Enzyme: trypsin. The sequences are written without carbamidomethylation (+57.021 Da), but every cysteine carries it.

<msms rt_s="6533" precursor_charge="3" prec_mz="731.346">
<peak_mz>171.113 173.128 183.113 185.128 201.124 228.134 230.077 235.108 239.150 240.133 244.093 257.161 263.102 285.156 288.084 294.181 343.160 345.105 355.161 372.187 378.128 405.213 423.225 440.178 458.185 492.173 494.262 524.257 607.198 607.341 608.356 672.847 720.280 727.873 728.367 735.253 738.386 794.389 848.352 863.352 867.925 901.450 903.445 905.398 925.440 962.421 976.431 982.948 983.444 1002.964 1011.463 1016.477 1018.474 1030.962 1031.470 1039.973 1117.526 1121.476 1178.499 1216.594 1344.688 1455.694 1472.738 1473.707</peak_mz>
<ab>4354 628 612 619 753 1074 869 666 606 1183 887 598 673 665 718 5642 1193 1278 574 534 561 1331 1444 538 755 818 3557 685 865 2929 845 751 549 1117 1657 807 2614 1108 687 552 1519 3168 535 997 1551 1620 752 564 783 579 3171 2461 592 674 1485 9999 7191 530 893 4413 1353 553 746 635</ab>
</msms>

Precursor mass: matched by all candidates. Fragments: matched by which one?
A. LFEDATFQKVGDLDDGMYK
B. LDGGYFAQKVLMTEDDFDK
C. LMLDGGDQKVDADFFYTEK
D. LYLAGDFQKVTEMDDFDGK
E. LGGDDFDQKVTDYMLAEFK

E: LGGDDFDQKVTDYMLAEFK.

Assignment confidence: 0.99
Fragment assignments: 294.181 y2 | 423.225 y3 | 494.262 y4 | 607.341 y5 | 738.386 y6 | 901.450 y7 | 1016.477 y8 | 1117.526 y9 | 1216.594 y10 | 1344.688 y11 | 672.847 y11^2 | 1472.738 y12 | 794.389 y13^2 | 867.925 y14^2 | 925.440 y15^2 | 982.948 y16^2 | 1011.463 y17^2 | 1039.973 y18^2 | 171.113 b2 | 228.134 b3 | 343.160 b4 | 458.185 b5 | 720.280 b7 | 848.352 b8 | 976.431 b9 | 405.213 y3-H2O | 727.873 y12-H2O^2 | 728.367 y12-NH3^2 | 1030.962 y18-H2O^2 | 1031.470 y18-NH3^2 | 440.178 b5-H2O | 173.128 internal VT-CO | 183.113 internal VT-H2O | 185.128 internal LA | 201.124 internal VT | 230.077 internal GGD | 235.108 internal DF-CO | 244.093 internal DQ | 257.161 internal QK | 263.102 internal DF | 288.084 internal GDD | 345.105 internal GGDD | 372.187 internal DQK | 378.128 internal DDF | 983.444 y16^2 isotope